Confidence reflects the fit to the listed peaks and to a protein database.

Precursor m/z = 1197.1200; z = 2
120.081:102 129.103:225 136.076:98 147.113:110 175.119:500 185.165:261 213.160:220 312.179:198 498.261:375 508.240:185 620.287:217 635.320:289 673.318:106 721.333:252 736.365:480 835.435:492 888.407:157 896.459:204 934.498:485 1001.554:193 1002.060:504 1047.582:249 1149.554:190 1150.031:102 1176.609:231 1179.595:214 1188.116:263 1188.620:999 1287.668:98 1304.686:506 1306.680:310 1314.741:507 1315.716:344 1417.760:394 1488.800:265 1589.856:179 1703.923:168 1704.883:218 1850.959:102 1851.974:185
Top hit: QALTEFNTAIQEIVVTHWHR (confidence 99%)
Modifications: none; Mass error: -1.4 ppm; Cleavages seen: 15 of 19; Precursor neutral mass: 2392.225 Da; Order taken from the database: Q1-E5
Fragment annotation:
175.119 → y1
312.179 → y2
498.261 → y3
635.320 → y4
736.365 → y5
835.435 → y6
934.498 → y7
1047.582 → y8
1176.609 → y9
1304.686 → y10
1417.760 → y11
1488.800 → y12
1589.856 → y13
1703.923 → y14
1850.959 → y15
1287.668 → y10-NH3
673.318 → b6-NH3
888.407 → b8-NH3
1188.116 → precursor-H2O++
1188.620 → precursor-NH3++
185.165 → int IV-CO
213.160 → int IV
120.081 → Imm-F
1851.974 → y15 isotope

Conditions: Organism(s): Homo sapiens. Conditions of this sample: run type: fraction series; strain: HEK293; material: cells; dose: 250 µg peptide; fraction: 05. Peptides were produced with trypsin as the protease. Fragmentation | HCD.